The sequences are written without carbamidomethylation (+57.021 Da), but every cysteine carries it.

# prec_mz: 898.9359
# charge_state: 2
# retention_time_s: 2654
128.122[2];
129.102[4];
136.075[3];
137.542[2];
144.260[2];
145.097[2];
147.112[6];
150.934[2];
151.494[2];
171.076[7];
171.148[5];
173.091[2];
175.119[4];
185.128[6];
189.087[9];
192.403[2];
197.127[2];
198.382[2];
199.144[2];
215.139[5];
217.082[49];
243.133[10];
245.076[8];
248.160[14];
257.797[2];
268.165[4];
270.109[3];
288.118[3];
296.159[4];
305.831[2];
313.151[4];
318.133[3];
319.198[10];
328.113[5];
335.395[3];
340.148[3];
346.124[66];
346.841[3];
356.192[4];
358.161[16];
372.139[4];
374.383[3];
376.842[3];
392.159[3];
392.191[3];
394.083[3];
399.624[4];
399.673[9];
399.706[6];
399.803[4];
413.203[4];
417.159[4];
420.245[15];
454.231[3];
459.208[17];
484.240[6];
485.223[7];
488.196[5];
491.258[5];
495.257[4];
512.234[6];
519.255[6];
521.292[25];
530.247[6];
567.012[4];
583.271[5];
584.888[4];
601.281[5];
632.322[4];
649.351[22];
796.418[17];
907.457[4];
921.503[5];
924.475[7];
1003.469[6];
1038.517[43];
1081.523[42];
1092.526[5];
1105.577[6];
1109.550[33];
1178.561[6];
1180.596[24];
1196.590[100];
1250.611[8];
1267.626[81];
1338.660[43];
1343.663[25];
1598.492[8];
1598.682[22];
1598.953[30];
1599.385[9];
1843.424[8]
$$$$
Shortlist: {"TDELAASANQFQTTATK": "high, 99%"}
Elemental formula: C75H121N21O30; Theoretical neutral mass: 1795.8588 Da; Error: -0.9 ppm; Matched intensity: 65%; Protein's organism: Schistosoma mansoni; Measured neutral mass: 1795.857 Da
Peak labels:
y11 1196.590
y12 1267.626
b3 346.124
b2 217.082
y9 1038.517
y13 1338.660
y10 1109.550
y5 521.292
y6 649.351
b4 459.208
y7 796.418
internal DEL 358.161
y4 420.245
y2 248.160
y3 319.198
internal EL 243.133
a2 189.087
internal DE 245.076
y8 924.475
internal LA 185.128
b5-H2O 512.234
y1 147.112
b5 530.247
y10-NH3 1092.526
b3-H2O 328.113
internal EL-CO 215.139
b6-H2O 583.271
b6 601.281
y8-NH3 907.457
y6-NH3 632.322
y1-H2O 129.102
y8-NH3(2+) 454.231
a3 318.133
internal DEL-H2O 340.148
internal TA 173.091
internal TA-CO 145.097
Probably co-isolated: VVAGGAYVCSTTAATTIR (2+, m/z 899.46): y1 175.119, b2 199.144, y9 921.503, y10 1081.523, y11 1180.596, y12 1343.663

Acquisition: Sample: Schistosoma mansoni. Sample conditions: material: esophageal fragment of adult worm; time: adult, 45 days after mouse infection. The protein sample was treated with trypsin for digestion. Source instrument: Q Exactive HF.